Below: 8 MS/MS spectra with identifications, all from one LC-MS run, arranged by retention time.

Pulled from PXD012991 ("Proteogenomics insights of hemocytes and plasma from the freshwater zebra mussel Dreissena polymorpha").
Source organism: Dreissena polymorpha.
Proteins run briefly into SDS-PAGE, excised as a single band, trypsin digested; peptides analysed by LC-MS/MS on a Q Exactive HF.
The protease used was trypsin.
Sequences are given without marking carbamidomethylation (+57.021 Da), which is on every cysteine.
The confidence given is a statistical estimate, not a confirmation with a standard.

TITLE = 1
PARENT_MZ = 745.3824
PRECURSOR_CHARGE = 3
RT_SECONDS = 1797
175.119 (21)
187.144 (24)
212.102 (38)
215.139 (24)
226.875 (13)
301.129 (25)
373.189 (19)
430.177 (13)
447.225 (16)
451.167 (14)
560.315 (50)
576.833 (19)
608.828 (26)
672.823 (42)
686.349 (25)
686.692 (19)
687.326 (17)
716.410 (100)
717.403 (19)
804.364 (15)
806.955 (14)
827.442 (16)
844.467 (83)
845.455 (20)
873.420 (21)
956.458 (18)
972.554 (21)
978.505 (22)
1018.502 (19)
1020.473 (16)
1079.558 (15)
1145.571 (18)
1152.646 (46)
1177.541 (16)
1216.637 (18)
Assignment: ITGGNDKQGFPM(+15.99)KQGVLTNGR
Posterior probability: 90%
Mass error: -0.9 ppm
Species: Dreissena polymorpha
Interpreted peaks: {"175.12": "y1", "187.14": "a2", "215.14": "b2", "373.19": "PM(+15.99)K internal", "447.23": "y4", "560.32": "y5", "608.83": "y11^2+", "686.35": "b7", "687.33": "b13-17^2+", "716.41": "y7", "827.44": "y8-17", "844.47": "y8", "972.55": "y9", "1018.50": "b10", "1152.65": "y11-64", "1216.64": "y11"}

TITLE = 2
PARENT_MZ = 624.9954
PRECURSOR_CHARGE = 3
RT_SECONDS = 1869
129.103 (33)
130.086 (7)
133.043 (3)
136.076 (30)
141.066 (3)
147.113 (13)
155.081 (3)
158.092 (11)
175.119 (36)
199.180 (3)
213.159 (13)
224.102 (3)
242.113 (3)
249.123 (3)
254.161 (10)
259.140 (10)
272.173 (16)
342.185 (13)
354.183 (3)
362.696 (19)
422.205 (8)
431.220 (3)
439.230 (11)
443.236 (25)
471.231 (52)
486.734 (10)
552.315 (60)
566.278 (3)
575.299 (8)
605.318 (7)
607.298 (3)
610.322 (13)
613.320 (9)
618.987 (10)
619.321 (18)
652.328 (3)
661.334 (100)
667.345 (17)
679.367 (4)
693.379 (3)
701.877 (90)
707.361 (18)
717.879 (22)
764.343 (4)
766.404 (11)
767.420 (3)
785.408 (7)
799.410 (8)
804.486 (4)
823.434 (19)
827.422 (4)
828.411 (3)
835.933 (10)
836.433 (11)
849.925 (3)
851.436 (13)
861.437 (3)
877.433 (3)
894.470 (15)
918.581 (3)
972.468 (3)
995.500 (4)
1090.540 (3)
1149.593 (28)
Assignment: GGAREPRPGTAGVDIYTR
Posterior probability: 99%
Mass error: +2.2 ppm
Species: Dreissena polymorpha
Interpreted peaks: {"136.08": "imm(Y)", "155.08": "PG internal", "158.09": "a3", "175.12": "y1", "254.16": "PR internal", "259.14": "y2-17", "342.19": "b4", "354.18": "b7-17^2+", "362.70": "b7^2+", "422.21": "y3-17", "431.22": "b9-17^2+", "439.23": "y3", "443.24": "a5", "471.23": "b5", "552.32": "y4", "575.30": "y11^2+", "618.99": "parent-18^3+", "619.32": "parent-17^3+", "652.33": "b14-18^2+", "661.33": "b14^2+", "667.35": "y5", "701.88": "y13^2+", "707.36": "b7-17", "717.88": "b15^2+", "766.40": "y6", "799.41": "b16^2+", "823.43": "y7", "835.93": "y15-17^2+", "836.43": "y15-17^2+ M+1", "849.93": "b17^2+", "861.44": "b9-17", "877.43": "y8-17", "894.47": "y8", "1090.54": "b12-17", "1149.59": "y11"}

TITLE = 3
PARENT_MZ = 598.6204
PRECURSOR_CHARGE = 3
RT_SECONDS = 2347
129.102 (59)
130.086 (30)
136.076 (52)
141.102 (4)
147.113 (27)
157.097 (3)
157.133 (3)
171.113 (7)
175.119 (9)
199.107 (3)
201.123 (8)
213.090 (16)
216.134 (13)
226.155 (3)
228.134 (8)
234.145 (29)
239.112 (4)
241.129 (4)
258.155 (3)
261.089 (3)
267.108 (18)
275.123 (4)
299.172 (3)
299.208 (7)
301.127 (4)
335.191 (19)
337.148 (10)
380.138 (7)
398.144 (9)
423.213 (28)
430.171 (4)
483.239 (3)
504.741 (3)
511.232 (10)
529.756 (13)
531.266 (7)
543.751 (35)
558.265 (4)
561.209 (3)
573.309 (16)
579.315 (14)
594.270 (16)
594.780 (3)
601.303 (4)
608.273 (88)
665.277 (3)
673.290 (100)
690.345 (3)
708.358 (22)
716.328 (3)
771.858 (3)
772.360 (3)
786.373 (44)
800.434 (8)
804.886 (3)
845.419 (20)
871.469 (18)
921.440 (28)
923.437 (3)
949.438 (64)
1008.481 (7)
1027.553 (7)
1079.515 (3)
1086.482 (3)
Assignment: TREGNDLYHEMITSK
Posterior probability: 99%
Mass error: -1.1 ppm
Interpreted peaks: {"129.10": "y1-18", "130.09": "y1-17", "136.08": "imm(Y)", "147.11": "y1", "216.13": "y2-18", "234.15": "y2", "239.11": "HE-28 internal", "241.13": "b2-17", "258.16": "b2", "261.09": "EM internal", "267.11": "HE internal", "301.13": "YH internal", "335.19": "y3", "337.15": "b6^2+", "423.21": "y7^2+", "430.17": "YHE internal", "504.74": "y8^2+", "511.23": "HEMI internal", "543.75": "b9^2+", "558.27": "b5", "561.21": "YHEM internal", "579.32": "y5", "608.27": "b10^2+", "665.28": "b11-17^2+", "673.29": "b6", "690.35": "y6-18", "708.36": "y6", "771.86": "b13-18^2+", "772.36": "b13-18^2+ M+1", "786.37": "b7", "845.42": "y7", "921.44": "a8", "949.44": "b8", "1008.48": "y8"}

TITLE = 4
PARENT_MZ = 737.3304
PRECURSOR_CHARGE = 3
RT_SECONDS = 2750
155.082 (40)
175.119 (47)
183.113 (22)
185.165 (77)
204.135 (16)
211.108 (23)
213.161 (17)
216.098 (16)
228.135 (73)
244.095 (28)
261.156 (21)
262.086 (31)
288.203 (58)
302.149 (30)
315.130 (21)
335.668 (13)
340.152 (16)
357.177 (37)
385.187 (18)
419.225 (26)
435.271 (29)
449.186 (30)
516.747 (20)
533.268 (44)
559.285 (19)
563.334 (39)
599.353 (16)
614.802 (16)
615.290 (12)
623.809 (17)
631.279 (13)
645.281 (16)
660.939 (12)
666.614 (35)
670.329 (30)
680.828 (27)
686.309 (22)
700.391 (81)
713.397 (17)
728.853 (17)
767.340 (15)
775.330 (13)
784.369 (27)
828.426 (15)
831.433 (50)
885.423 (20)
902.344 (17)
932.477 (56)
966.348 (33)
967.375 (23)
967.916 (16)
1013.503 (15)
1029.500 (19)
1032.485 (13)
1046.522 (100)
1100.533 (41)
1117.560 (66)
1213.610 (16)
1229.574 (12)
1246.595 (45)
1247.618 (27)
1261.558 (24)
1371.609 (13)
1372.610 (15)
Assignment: VIPGFM(+15.99)CQGGDFTNHNGTGGK
Posterior probability: 98%
Mass error: +0.6 ppm
Interpreted peaks: {"185.17": "a2", "204.14": "y2", "213.16": "b2", "216.10": "GTG internal", "261.16": "y3", "302.15": "PGF internal", "335.67": "y7^2+", "419.23": "y5", "449.19": "PGFM(+15.99) internal", "516.75": "y10^2+", "533.27": "y6", "631.28": "y13^2+", "666.61": "y19^3+", "670.33": "y7", "686.31": "y14-18^2+", "767.34": "y8-17", "775.33": "y15^2+", "784.37": "y8", "885.42": "y9", "1032.49": "y10", "1261.56": "y13", "1371.61": "y14-18", "1372.61": "y14-18 M+1"}
Further peaks fit a co-eluting peptide: LNEANTMHQFLR [z=2] - y1 175.12, b2 228.14, y2 288.20, b3 357.18, y3 435.27, y4 563.33, y5 700.39, y6 831.43, y7 932.48, y8 1046.52, y9 1117.56, y10 1246.60

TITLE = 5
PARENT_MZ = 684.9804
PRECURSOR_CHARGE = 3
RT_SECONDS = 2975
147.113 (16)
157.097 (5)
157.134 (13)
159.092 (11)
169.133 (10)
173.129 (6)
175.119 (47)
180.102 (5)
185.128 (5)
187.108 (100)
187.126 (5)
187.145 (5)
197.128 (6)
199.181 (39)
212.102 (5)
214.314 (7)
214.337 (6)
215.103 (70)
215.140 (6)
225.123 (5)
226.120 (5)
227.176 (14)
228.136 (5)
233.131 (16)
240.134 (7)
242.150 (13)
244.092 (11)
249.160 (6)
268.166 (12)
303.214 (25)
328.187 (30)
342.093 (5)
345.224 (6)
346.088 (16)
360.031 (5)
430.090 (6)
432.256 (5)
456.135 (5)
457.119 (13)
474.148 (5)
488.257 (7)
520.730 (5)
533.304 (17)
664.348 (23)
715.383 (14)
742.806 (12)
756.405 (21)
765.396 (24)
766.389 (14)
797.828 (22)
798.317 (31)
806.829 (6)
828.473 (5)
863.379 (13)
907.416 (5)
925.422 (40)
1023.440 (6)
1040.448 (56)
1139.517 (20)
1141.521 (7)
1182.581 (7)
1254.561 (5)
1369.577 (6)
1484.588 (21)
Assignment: DVIIQDDDVDCTMTEKR
Posterior probability: 99%
Mass error: +2.6 ppm
Species: Dreissena polymorpha
Interpreted peaks: {"175.12": "y1", "187.11": "a2", "199.18": "II-28 internal", "215.10": "b2", "227.18": "II internal", "242.15": "IQ internal", "244.09": "QD internal", "303.21": "y2", "328.19": "b3", "346.09": "DDD internal", "432.26": "y3", "474.15": "QDDD internal", "520.73": "y8^2+", "533.30": "y4", "664.35": "y5", "742.81": "y12^2+", "765.40": "y6", "797.83": "y13-18^2+", "798.32": "y13-17^2+", "806.83": "y13^2+", "863.38": "y14^2+", "907.42": "y7-18", "925.42": "y7", "1040.45": "y8", "1139.52": "y9", "1254.56": "y10", "1369.58": "y11", "1484.59": "y12"}

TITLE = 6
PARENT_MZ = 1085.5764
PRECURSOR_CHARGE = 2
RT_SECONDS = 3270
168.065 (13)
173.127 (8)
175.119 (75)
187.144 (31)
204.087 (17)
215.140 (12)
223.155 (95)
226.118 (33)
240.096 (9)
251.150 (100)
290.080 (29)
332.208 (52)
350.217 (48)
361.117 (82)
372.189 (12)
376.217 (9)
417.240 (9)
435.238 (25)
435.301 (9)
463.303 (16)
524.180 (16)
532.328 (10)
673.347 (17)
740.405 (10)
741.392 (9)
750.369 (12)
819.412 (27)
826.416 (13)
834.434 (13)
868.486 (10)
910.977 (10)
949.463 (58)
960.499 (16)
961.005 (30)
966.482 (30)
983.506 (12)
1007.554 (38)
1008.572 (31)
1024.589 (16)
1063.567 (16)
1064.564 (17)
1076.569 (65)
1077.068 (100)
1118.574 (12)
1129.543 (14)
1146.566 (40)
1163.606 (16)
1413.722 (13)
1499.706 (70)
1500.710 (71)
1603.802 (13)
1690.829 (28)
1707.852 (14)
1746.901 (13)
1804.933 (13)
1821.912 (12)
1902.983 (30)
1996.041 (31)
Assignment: HIVLSGGSTMYPGLPSRLER
Posterior probability: 90%
Mass error: +0.8 ppm
Species: Dreissena polymorpha
Interpreted peaks: {"175.12": "y1", "223.16": "a2", "251.15": "b2", "332.21": "b3-18", "350.22": "b3", "417.24": "y3", "463.30": "b4", "532.33": "b5-18", "740.41": "y6-17", "834.43": "b9-18", "910.98": "y17^2+", "960.50": "y18^2+", "961.01": "y18^2+ M+1", "983.51": "b10", "1007.55": "y9-17", "1024.59": "y9", "1076.57": "parent-18^2+", "1077.07": "parent-17^2+", "1118.57": "a11", "1146.57": "b11", "1413.72": "b14", "1603.80": "y15-17", "1690.83": "y16-17", "1707.85": "y16", "1902.98": "y18-17", "1996.04": "b19"}

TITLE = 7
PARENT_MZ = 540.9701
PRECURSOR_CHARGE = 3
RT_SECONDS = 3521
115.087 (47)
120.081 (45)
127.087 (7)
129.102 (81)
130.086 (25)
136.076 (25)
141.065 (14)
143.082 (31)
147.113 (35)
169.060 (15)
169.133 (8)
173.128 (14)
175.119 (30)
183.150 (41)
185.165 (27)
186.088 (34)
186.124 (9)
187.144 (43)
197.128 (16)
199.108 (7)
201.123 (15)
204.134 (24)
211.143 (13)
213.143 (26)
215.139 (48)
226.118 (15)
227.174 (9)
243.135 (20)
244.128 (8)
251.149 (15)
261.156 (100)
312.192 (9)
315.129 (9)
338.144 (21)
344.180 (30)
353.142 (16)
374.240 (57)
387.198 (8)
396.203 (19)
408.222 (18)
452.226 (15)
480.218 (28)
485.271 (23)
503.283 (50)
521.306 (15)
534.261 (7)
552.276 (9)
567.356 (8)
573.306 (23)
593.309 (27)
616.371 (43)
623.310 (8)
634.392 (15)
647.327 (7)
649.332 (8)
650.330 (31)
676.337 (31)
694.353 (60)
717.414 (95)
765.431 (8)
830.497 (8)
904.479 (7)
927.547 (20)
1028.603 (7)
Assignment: AAAEHLTPITLELGGK
Posterior probability: 99%
Mass error: +0.1 ppm
Species: Dreissena polymorpha
Interpreted peaks: {"115.09": "a2", "129.10": "y1-18", "130.09": "y1-17", "143.08": "b2", "147.11": "y1", "183.15": "PI-28 internal", "186.12": "a3", "187.14": "LT-28 internal", "197.13": "LT-18 internal", "199.11": "TP internal", "204.13": "y2", "211.14": "PI internal", "215.14": "LT internal", "243.14": "y5-18^2+", "244.13": "y3-17", "251.15": "HL internal", "261.16": "y3", "312.19": "LTP internal", "338.14": "AEH internal", "344.18": "TLE internal", "374.24": "y4", "387.20": "b8-18^2+", "396.20": "b8^2+", "452.23": "a5", "480.22": "b5", "485.27": "y5-18", "503.28": "y5", "593.31": "b6", "616.37": "y6", "676.34": "b7-18", "694.35": "b7", "717.41": "y7", "830.50": "y8", "904.48": "b9", "927.55": "y9", "1028.60": "y10"}

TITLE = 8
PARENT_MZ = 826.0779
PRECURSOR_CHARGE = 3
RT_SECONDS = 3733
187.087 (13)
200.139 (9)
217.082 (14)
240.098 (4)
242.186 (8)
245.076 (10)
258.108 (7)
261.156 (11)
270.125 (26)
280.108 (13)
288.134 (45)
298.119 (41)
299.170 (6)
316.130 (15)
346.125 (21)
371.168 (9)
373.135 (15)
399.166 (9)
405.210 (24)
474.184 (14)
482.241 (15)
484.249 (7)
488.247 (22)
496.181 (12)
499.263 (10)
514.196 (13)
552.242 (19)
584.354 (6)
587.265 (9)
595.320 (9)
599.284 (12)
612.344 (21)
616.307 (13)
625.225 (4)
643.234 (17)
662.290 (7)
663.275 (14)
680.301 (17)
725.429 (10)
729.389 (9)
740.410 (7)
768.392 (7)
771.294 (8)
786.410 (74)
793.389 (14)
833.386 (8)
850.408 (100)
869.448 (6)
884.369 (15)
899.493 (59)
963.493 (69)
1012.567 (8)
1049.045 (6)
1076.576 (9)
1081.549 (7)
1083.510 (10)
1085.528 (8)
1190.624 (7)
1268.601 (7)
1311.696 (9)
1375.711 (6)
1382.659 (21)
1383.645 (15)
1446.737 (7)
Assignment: EWTDEQLKAGQNIIGLQM(+15.99)GSNK
Posterior probability: 99%
Mass error: +2.2 ppm
Species: Dreissena polymorpha
Interpreted peaks: {"200.14": "KA internal", "217.08": "TD internal", "240.10": "EQ-18 internal", "242.19": "LK internal", "245.08": "DE internal", "258.11": "EQ internal", "261.16": "y2", "288.13": "a2", "298.12": "b2-18", "299.17": "GLQ internal", "316.13": "b2", "346.13": "TDE internal", "371.17": "AGQN internal", "373.14": "DEQ internal", "399.17": "b3-18", "405.21": "y4", "474.18": "TDEQ internal", "488.25": "y5-64", "514.20": "b4-18", "552.24": "y5", "616.31": "y6-64", "643.23": "b5-18", "662.29": "y6-18", "663.28": "y6-17", "680.30": "y6", "729.39": "y7-64", "771.29": "b6-18", "786.41": "y8-64", "793.39": "y7", "833.39": "y8-17", "850.41": "y8", "899.49": "y17-18^2+", "963.49": "y9", "1076.58": "y10", "1083.51": "b9-18", "1190.62": "y11", "1268.60": "b11-18", "1311.70": "y13-64", "1375.71": "y13", "1446.74": "y14"}